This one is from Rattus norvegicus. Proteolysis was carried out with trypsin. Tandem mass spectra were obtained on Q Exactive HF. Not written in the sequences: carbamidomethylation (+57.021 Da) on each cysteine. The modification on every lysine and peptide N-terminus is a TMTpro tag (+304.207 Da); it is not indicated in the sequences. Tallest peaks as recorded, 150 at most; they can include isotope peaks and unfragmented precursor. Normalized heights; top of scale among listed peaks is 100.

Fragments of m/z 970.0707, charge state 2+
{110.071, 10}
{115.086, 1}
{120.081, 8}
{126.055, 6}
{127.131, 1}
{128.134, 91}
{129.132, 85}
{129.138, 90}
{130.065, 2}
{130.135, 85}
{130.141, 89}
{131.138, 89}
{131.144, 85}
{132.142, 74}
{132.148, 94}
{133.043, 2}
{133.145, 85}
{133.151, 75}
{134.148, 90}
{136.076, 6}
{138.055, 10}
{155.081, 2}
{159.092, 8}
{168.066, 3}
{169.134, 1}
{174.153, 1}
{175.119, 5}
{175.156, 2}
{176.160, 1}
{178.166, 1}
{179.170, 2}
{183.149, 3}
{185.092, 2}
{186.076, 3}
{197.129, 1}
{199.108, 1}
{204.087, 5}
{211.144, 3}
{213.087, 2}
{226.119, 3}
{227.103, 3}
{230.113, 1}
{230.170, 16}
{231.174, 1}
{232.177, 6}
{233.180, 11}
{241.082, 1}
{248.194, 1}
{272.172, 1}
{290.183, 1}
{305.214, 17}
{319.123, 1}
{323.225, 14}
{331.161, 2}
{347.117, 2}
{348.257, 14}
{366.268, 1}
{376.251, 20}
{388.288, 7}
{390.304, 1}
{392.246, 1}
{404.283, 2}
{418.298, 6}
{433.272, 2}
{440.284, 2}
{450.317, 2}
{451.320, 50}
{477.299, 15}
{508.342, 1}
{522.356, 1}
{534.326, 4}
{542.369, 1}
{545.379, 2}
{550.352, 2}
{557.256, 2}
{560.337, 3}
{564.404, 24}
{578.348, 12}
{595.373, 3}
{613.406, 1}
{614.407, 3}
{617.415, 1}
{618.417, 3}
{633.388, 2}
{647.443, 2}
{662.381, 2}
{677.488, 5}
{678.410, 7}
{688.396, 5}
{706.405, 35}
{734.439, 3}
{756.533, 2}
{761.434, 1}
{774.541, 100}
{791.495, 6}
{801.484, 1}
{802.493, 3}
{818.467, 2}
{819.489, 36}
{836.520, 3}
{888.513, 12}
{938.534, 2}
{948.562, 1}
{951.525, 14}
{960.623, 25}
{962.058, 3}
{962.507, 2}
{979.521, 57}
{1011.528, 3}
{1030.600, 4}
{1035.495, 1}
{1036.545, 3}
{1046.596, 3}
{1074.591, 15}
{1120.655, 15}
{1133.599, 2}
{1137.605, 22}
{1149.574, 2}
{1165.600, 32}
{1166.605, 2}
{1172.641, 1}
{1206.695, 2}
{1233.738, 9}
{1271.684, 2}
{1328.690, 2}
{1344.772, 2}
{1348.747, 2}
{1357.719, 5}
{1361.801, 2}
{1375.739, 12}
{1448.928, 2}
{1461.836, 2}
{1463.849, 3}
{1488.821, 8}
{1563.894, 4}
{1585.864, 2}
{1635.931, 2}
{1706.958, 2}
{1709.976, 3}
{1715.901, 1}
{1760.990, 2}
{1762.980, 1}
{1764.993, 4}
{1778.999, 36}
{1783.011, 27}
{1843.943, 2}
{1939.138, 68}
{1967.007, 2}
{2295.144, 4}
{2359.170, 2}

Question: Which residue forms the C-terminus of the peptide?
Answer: That is lysine (K).

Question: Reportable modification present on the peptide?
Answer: Nope.

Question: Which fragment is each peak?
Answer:
ion	m/z
tag reporter	127.131
tag reporter	128.134
tag reporter	129.132
tag reporter	129.138
tag reporter	130.135
tag reporter	130.141
tag reporter	131.138
tag reporter	131.144
tag reporter	132.142
tag reporter	132.148
C(cam) immonium	133.043
tag reporter	133.145
tag reporter	133.151
tag reporter	134.148
W immonium	159.092
PL-CO internal	183.149
PL internal	211.144
TQ internal	230.113
tag ion	305.214
CW-CO internal	319.123
TTQ internal	331.161
CW internal	347.117
a1	348.257
b1	376.251
y1	451.320
b2	477.299
a3	550.352
LCWP internal	557.256
b3-H2O	560.337
y2	564.404
b3	578.348
y3	677.488
a4	678.410
b4-H2O	688.396
b4	706.405
y4-H2O	756.533
y4	774.541
a5	791.495
b5-H2O	801.484
b5	819.489
a6	951.525
y5	960.623
b6	979.521
y6	1120.655
a7	1137.605
b7	1165.600
b7 isotope	1166.605
y7	1233.738
y8-NH3	1344.772
b9-H2O	1357.719
y8	1361.801
b9	1375.739
b10	1488.821
y10	1563.894
precursor	1939.138

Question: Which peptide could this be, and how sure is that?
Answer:
* ATTQLCWPLLK (confidence 99%)

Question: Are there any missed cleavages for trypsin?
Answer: There are none.

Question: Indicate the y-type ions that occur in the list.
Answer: y1, y2, y3, y4, y5, y6, y7, y8 and y10.

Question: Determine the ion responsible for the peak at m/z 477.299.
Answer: m/z 477.299 is due to b2, that is, the first 2 residues (AT), charge 1+.

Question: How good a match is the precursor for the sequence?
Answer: The computed m/z is 970.0702; the error is therefore +0.5 ppm.